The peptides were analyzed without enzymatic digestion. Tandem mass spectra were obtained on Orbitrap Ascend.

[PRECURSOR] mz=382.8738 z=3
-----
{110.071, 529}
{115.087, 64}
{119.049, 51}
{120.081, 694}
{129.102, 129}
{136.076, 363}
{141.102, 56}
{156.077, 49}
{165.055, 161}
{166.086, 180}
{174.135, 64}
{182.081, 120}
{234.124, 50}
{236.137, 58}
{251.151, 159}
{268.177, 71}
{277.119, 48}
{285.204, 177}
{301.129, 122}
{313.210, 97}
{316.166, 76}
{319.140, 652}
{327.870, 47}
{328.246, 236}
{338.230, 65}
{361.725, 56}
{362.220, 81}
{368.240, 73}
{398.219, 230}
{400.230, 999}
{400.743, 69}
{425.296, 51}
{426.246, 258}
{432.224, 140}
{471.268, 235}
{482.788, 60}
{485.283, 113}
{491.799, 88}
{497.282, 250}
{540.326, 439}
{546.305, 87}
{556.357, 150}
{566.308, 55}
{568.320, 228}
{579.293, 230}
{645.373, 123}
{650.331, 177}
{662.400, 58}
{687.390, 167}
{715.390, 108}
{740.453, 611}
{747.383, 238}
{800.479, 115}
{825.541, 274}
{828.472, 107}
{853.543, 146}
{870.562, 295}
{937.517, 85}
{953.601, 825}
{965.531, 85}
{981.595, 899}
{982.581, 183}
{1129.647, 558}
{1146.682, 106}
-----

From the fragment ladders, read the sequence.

The neutral mass is 1145.600 Da for the 3+ precursor at m/z 382.8738.

Here is the y series, read from the C-terminus and starting from water plus a proton (19.018):
y1 182.081: +163.063 = Y
y2 319.140: +137.059 = H
y3 432.224: +113.084 = L/I
y4 579.293: +147.069 = F
y5 650.331: +71.038 = A
y6 747.383: +97.052 = P
Last y ion to whole peptide (MH+): 399.22 = a gap (residues unknown)

b series from the N-terminal end, starting value H+ (1.007):
b2 285.204: +284.197 = possibly K + R (order not shown)
b3 400.230: +115.026 = D
b4 497.282: +97.052 = P
b5 568.320: +71.038 = A
b6 715.390: +147.070 = F
b7 828.472: +113.082 = L/I
b8 965.531: +137.059 = H
What is left from the last b ion to MH+ less water: 163.07 = Y

These singly charged ions give only part of the sequence: [284.197 Da]DPAFLHY. Mass does not tell L from I, so L stands for either.

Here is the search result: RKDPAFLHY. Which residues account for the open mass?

Gap 284.197 -> RK (284.196)
Calculated mass 1145.598 Da; observed 1145.600 Da.

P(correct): 99%
Assignments: y1 at 182.081; y2 at 319.140; y3 at 432.224; y4 at 579.293; y5 at 650.331; y6 at 747.383; b2 at 285.204; b3 at 400.230; b4 at 497.282; b5 at 568.320; b6 at 715.390; b7 at 828.472; b8 at 965.531; y2-H2O at 301.129; b2-NH3 at 268.177; a5 at 540.326; a6 at 687.390; a7 at 800.479; PAF internal at 316.166; FLH internal at 398.219; PAFLH internal at 566.308; H immonium at 110.071; F immonium at 120.081; Y immonium at 136.076